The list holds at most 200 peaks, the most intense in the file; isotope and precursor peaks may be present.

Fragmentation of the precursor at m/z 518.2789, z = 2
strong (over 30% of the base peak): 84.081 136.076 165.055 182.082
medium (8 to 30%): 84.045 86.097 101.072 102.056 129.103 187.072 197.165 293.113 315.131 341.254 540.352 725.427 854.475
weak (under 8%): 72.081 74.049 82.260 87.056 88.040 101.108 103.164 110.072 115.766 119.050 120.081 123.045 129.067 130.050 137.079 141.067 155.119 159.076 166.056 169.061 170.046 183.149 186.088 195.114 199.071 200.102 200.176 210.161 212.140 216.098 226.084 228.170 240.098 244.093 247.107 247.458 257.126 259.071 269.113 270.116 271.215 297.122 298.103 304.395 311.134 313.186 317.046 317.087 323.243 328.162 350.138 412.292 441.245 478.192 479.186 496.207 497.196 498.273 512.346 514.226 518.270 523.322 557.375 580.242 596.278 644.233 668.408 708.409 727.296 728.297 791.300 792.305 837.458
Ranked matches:
1. KVLAQQGEY, firm
PTMs: none | Formula: C46H74N12O15 | Theoretical neutral mass: 1034.5397 Da | Precursor error: +3.5 ppm | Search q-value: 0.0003 | From protein: Peptidyl-prolyl cis-trans isomerase FKBP8 (FKBP8, Q14318) | Species: Homo sapiens | Precursor neutral mass: 1034.543 Da | Stretches of unproven order: K1-V2
Marked peaks: 182.082 -> y1; 136.076 -> imm(Y); 84.081 -> imm(K-NH3); 102.056 -> imm(E); 854.475 -> b8; 84.045 -> imm(E-H2O); 187.072 -> internal GE; 341.254 -> b3; 293.113 -> y2-H2O; 86.097 -> imm(L/I); 101.072 -> imm(Q); 540.352 -> b5; 315.131 -> internal QGE; 725.427 -> b7; 200.102 -> internal AQ; 159.076 -> internal GE-CO; 478.192 -> y4-H2O; 313.186 -> internal LAQ; 323.243 -> b3-H2O; 72.081 -> imm(V); 101.108 -> a1; 328.162 -> internal AQQ; 412.292 -> b4; 668.408 -> b6; 257.126 -> internal QQ; 297.122 -> internal QGE-H2O; 228.170 -> b2; 523.322 -> b5-NH3; 350.138 -> y3-H2O; 708.409 -> b7-NH3; 837.458 -> b8-NH3; 441.245 -> internal LAQQ; 496.207 -> y4; 186.088 -> internal QG; 210.161 -> b2-H2O; 200.176 -> a2; 169.061 -> internal GE-H2O; 137.079 -> imm(Y) M+1

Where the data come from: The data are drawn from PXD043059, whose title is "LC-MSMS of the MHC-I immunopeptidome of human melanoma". The sample was prepared from Homo sapiens. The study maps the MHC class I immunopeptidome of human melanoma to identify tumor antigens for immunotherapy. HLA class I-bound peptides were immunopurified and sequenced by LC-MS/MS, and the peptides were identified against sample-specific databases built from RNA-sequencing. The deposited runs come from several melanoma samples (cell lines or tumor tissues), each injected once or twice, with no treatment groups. Conditions of this sample: extract: MHC class I immunoprecipitated peptides. The peptides under study were measured in the absence of a protease digestion step. The data come from orbitrap.